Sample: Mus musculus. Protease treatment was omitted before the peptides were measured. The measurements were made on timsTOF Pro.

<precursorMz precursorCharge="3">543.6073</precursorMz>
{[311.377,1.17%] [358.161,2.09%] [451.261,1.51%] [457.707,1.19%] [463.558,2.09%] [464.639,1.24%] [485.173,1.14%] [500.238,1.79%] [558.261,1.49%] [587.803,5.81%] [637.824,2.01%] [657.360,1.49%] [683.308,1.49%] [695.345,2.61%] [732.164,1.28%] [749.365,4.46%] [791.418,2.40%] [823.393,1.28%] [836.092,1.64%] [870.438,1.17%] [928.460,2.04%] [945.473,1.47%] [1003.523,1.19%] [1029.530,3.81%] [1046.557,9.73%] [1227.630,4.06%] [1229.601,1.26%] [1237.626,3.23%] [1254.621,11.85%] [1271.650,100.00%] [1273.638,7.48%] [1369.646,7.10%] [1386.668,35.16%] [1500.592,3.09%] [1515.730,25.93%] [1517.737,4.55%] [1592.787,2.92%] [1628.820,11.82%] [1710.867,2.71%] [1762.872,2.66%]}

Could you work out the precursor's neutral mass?
1627.800 Da, which is the difference m/z − 1.00728 multiplied by 3.

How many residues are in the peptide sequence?
13 residues in total.

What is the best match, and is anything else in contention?
LEDPQTHSNRIYR (99%)

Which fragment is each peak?
358.161 is b3, 451.261 is y3, 587.803 is y9 2+, 749.365 is y12-H2O 2+, 791.418 is y6-NH3, 928.460 is y7-NH3, 1029.530 is y8-NH3, 1046.557 is y8, 1254.621 is y10-NH3, 1271.650 is y10, 1273.638 is b11-H2O, 1369.646 is y11-NH3, 1386.668 is y11, 1515.730 is y12

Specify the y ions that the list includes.
y3, y8, y9, y10, y11 and y12.

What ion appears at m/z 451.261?
That's y3 at m/z 451.261, in other words the last 3 residues (IYR), charge 1+.

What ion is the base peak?
The peak at m/z 1271.650 belongs to y10, i.e. the last 10 residues (PQTHSNRIYR), charge 1+.

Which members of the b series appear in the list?
b3.